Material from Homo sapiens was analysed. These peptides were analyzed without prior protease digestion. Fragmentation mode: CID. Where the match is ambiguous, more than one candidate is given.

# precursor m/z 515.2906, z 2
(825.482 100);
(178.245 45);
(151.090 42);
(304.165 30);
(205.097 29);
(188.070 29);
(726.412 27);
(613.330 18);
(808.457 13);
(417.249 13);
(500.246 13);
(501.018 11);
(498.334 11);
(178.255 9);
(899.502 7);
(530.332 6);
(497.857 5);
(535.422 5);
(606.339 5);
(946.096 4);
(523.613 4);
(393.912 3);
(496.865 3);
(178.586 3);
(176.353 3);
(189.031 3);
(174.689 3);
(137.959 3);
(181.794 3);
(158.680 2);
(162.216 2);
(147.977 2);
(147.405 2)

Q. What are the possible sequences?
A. AVSNQLLVW
Match confidence: secure
Other possibilities: nothing close

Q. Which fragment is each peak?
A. 205.097 -> y(1); 304.165 -> y(2); 417.249 -> y(3); 530.332 -> y(4); 500.246 -> b(5); 613.330 -> b(6); 726.412 -> b(7); 825.482 -> b(8); 808.457 -> b(8)-17

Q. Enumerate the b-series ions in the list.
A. b5, b6, b7 and b8.